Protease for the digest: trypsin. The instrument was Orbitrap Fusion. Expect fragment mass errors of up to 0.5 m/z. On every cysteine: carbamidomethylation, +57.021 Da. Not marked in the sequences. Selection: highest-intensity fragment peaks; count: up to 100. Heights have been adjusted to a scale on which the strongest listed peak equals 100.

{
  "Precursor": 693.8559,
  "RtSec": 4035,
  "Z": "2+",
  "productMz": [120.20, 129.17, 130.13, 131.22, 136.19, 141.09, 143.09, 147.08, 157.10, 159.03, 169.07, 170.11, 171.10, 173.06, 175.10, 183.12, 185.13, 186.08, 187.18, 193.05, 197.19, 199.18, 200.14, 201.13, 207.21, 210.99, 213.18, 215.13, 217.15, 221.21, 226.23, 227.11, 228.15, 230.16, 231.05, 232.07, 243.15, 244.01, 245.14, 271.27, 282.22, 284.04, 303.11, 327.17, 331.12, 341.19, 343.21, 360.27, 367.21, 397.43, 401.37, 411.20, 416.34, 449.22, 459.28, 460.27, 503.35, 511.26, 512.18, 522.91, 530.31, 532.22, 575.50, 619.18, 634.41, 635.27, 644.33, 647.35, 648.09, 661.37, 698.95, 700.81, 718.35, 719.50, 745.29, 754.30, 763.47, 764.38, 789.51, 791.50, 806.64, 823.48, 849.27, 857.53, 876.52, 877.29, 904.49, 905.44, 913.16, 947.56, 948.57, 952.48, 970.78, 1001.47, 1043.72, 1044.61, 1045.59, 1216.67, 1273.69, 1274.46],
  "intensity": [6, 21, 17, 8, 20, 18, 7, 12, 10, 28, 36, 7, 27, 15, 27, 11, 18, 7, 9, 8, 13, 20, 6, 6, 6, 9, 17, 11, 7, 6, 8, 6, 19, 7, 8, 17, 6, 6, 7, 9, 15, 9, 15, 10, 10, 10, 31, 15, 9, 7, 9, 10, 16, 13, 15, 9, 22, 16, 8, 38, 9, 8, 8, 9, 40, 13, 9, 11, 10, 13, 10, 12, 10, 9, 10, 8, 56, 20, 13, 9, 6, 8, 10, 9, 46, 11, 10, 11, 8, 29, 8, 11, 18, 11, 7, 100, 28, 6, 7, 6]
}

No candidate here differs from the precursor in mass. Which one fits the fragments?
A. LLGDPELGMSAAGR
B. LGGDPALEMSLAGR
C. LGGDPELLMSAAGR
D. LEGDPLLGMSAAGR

Answer: B (LGGDPALEMSLAGR). The counts of b and y ions that match are 6 for A, 17 for B, 11 for C and 6 for D.

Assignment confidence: 99%
Assigned peaks: 143.09 [a2+], 171.10 [b2+], 175.10 [y1+], 215.13 [y2-NH3+], 228.15 [b3+], 232.07 [y2+], 303.11 [y3+], 343.21 [b4+], 416.34 [y4+], 503.35 [y5+], 511.26 [b6+], 522.91 [y10++], 634.41 [y6+], 635.27 [y6+ M+1], 763.47 [y7+], 764.38 [y7+ M+1], 876.52 [y8+], 947.56 [y9+], 948.57 [y9+ M+1], 1044.61 [y10+], 1045.59 [y10+ M+1], 1216.67 [y12+], 1273.69 [y13+]